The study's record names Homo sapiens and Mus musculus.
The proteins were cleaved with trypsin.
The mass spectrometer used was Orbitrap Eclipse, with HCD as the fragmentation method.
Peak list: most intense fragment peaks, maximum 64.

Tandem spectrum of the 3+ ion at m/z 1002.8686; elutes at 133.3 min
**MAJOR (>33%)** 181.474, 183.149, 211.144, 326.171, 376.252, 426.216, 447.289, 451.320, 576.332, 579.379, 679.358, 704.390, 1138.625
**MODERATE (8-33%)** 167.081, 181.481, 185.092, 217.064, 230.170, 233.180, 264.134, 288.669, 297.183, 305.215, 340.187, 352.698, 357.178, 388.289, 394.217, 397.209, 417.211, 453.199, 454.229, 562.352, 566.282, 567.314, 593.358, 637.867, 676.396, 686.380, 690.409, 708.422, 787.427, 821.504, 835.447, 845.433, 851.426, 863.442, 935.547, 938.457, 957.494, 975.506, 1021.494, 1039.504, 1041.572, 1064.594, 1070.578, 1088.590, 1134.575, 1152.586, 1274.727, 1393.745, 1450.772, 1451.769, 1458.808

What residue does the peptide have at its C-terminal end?
K (lysine).

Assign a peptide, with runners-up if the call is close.
(tmtpro)-AAEQM(ox)STLPIDAPSPLENLEQK(tmtpro)
Match confidence: near certain, 99%

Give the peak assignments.
704.39 is b4+, 576.33 is b3+, 183.15 is internal LP-CO, 326.17 is internal PID, 447.29 is b2+, 451.32 is y1+, 579.38 is y2+, 376.25 is b1+, 211.14 is internal LP, 708.42 is y3+, 975.51 is b7-CH4SO+, 1039.50 is b7+, 851.43 is b5+, 935.55 is y5+, 167.08 is internal PS-H2O, 340.19 is internal PLE, 1274.73 is y8+, 787.43 is b5-CH4SO+, 1021.49 is b7-H2O+, 1152.59 is b8+, 454.23 is internal PLEN, 1134.58 is b8-H2O+, 562.35 is y2-NH3+, 397.21 is internal PIDA, 821.50 is y4+, 305.22 is whole tag, 1088.59 is b8-CH4SO+, 567.31 is internal PLENL, 690.41 is y3-H2O+, 938.46 is b6+, 676.40 is a4+, 185.09 is internal PS, 1458.81 is y10+, 637.87 is y8++, 1064.59 is y6+, 686.38 is b4-H2O+, 357.18 is internal LEN

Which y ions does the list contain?
y1, y2, y3, y4, y5, y6, y8 and y10.

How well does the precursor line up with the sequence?
Using the theoretical m/z of 1002.8698, one obtains an error of -1.2 ppm.